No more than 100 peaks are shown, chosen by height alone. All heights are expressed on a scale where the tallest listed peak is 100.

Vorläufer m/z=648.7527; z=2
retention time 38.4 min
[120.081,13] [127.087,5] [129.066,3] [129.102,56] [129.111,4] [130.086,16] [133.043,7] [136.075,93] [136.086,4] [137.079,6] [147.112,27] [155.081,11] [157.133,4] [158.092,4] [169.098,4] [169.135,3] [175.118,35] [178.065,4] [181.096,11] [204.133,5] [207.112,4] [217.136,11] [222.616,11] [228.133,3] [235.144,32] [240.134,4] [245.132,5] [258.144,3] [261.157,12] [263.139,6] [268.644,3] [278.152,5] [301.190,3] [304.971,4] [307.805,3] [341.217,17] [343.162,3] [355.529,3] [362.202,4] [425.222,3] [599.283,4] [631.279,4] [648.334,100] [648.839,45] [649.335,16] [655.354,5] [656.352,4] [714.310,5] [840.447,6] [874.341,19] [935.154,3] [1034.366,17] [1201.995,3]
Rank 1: VYC[Carbamidomethyl]C[Carbamidomethyl]DSSFMK
Conf.: 0.99
PTMs: carbamidomethylation on C3 and carbamidomethylation on C4
Calculated mass: 1295.4985 Da
Intensity explained: 46%
Backbone bonds with an ion: 7 of 9
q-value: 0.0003
Protein: Mitogen-activated protein kinase kinase kinase 5 (Map3k5, O35099)
Protein positions: 230-239
Neutral mass: 1295.491 Da
Order not shown by the fragments: V1-Y2
Assigned peaks:
y1	147.112
y2	278.152
y3	425.222
y5	599.283
y6	714.310
y7	874.341
y8	1034.366
b2	263.139
y1-H2O	129.102
y1-NH3	130.086
b2-H2O	245.132
a2	235.144
immonium F	120.081
immonium C(cam)	133.043
immonium Y	136.075
immonium Y isotope	137.079

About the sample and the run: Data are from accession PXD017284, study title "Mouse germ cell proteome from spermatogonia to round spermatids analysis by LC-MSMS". Organism of origin: Mus musculus. The sample: material: male germ cells; fraction: fraction 2. Digestion: trypsin. Tandem mass spectra were obtained on Q Exactive HF by means of HCD fragmentation.